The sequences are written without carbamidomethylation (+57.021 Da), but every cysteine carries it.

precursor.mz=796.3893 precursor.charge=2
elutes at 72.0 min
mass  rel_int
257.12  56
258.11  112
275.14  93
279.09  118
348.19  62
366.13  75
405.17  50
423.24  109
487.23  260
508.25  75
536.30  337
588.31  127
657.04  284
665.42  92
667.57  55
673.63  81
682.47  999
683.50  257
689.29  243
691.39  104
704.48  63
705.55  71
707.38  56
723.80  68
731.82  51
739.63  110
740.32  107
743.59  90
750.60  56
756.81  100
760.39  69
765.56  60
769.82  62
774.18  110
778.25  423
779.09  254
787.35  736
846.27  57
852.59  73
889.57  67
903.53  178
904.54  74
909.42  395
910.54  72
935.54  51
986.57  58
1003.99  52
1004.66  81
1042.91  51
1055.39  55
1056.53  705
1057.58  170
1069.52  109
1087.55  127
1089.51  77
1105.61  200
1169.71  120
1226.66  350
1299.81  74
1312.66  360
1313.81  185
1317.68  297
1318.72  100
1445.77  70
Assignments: y2-18 = 257.12; y2-17 = 258.11; y2 = 275.14; b3-18 = 348.19; b3 = 366.13; b4-18 = 405.17; b4 = 423.24; y4 = 487.23; a5 = 508.25; b5 = 536.30; y5 = 588.31; b6-18 = 665.42; y12^2 = 682.47; y6 = 689.29; b7 = 740.32; precursor-18^2 = 787.35; y7 = 852.59; b8 = 903.53; b8 isotope = 904.54; y8 = 909.42; y8 isotope = 910.54; b9-18 = 986.57; b9 = 1004.66; y9 = 1056.53; y9 isotope = 1057.58; b10-18 = 1087.55; b10 = 1105.61; y10 = 1169.71; y11 = 1226.66; b12 = 1317.68; b12 isotope = 1318.72; b13 = 1445.77
Peptide call: LDHGIFGYTTPDQK
ID confidence: 0.99
Share of listed intensity explained: 64%
Bond coverage: 11 of 13
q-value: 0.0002
Protein match: Cystathionine beta-lyase PatB (patB, Q08432)
Position in protein: 53-66
Protein's organism: Bacillus subtilis
Precursor neutral mass: 1590.764 Da

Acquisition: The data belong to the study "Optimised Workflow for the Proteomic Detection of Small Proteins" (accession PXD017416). Material from Bacillus subtilis subsp. subtilis str. 168 was analysed. Recorded for this sample: strain: 168 trp+; material: cells; extract: trypsin digest; method: LTQ Orbitrap Elite, CID. Cleavage enzyme: trypsin. Fragmentation technique: CID. Expect fragment mass errors of up to 0.5 m/z.